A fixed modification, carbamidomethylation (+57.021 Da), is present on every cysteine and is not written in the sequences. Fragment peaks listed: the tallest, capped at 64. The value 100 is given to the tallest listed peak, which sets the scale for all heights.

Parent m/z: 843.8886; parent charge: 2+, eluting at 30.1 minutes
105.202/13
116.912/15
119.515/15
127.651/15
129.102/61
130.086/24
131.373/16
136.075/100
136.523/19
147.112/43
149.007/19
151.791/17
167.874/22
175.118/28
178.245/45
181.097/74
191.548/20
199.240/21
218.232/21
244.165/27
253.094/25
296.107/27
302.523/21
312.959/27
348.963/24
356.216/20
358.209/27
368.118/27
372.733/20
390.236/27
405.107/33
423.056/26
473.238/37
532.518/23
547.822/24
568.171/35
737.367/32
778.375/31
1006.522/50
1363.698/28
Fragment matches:
129.102 → y(1)-H2O
130.086 → y(1)-NH3
136.075 → Imm-Y
147.112 → y(1)
244.165 → y(2)
296.107 → a(2)
358.209 → y(3)
405.107 → CDE internal
473.238 → y(4)
568.171 → b(4)
1006.522 → y(8)
1363.698 → y(11)
Candidate sequences:
1. YCDEIEYKIDNPK: very strong, 99%
Mods: only the fixed ones | Theoretical neutral mass: 1685.7607 Da | Mass error: +1.2 ppm | Bonds covered: 7 of 12 | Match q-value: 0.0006

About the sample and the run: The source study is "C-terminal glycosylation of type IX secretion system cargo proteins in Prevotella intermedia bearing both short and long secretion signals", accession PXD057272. Origin (species): Prevotella intermedia ATCC 25611 = DSM 20706. Recorded for this sample: strain: ATCC 25611; medium: brain-heart infusion and tryptic soy broth with hemin, vitamin K and cysteine; time: 24 h growth. The proteins had been digested by trypsin. MS/MS acquired on Orbitrap Fusion Lumos.